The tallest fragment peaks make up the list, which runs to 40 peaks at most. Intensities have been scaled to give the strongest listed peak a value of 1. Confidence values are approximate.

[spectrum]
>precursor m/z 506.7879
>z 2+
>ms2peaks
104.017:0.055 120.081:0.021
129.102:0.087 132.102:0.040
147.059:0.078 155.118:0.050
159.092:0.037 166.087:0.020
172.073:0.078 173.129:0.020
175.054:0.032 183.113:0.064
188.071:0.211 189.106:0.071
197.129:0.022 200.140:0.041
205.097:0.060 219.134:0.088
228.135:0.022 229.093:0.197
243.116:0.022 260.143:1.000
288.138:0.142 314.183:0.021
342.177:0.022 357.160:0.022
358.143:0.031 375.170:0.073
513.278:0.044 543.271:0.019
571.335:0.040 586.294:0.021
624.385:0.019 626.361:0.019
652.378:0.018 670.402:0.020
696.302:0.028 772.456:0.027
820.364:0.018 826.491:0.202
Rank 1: GERVPIRW [90%]
PTMs: none; Elemental formula: C46H73N15O11; Monoisotopic mass: 1011.5614 Da; Precursor error: -0.1 ppm; Share of listed intensity explained: 6%; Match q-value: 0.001; Protein match: Uncharacterized protein R144.12 (R144.12, Q629J5); Protein positions: 147-154; Measured neutral mass: 1011.561 Da
Labelled peaks:
m/z 159.092: immonium W
m/z 205.097: y1
m/z 571.335: y4
m/z 624.385: a6
m/z 652.378: b6
m/z 670.402: y5

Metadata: Origin (species): Caenorhabditis elegans. Sample conditions: strain: syp-4::ha(ie29); gfp::cosa-1(meIs8); genotype: HA-tagged SYP-4, GFP-tagged COSA-1; material: meiotic nuclei from germline; time: young adult (48 hours after L1); medium: peptone-enriched nematode growth medium with E. coli OP50; treatment: bait: anti-HA antibody (SYP-4::HA); extract: anti-HA immunoprecipitation, in-gel digestion. Digestion: chymotrypsin.